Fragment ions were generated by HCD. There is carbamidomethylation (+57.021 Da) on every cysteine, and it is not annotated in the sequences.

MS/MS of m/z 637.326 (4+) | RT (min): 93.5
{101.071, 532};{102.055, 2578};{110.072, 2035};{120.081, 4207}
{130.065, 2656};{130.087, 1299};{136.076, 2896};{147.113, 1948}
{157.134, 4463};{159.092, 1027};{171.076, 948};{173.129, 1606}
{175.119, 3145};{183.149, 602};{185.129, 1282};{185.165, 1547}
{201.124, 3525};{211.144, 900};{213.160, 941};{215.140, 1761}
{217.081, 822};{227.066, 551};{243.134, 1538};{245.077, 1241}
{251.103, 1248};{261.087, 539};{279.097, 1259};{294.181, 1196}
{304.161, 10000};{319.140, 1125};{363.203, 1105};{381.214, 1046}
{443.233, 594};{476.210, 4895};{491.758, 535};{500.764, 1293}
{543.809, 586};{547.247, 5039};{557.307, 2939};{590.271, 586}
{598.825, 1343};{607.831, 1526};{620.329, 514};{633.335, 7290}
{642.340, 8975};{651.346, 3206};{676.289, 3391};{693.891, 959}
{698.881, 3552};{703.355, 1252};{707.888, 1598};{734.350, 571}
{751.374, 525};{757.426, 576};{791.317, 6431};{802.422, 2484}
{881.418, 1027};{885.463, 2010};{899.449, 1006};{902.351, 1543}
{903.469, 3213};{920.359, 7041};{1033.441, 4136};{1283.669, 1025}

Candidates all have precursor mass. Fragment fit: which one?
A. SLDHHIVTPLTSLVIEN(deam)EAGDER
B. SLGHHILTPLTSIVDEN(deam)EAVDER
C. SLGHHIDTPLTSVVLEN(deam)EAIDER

Best fit: A

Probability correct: 99%
Explained peaks: 175.119 y1+, 304.161 y2+, 476.210 y4+, 547.247 y5+, 676.289 y6+, 791.317 y7+, 920.359 y8+, 1033.441 y9+, 201.124 b2+, 590.271 b5+, 703.355 b6+, 802.422 b7+, 903.469 b8+, 500.764 b9++, 557.307 b10++, 607.831 b11++, 651.346 b12++, 707.888 b13++, 757.426 b14++, 902.351 y8-H2O+, 885.463 b8-H2O+, 443.233 b8-H2O++, 491.758 b9-H2O++, 598.825 b11-H2O++, 1283.669 b12-H2O+, 642.340 b12-H2O++, 698.881 b13-H2O++, 173.129 a2+, 183.149 int PL-CO, 185.165 int IV-CO, 211.144 int PL, 213.160 int IV, 215.140 int LT, 217.081 int EN(deam)-CO, 227.066 int EN(deam)-H2O, 243.134 int IE, 245.077 int EN(deam), 102.055 immonium E, 110.072 immonium H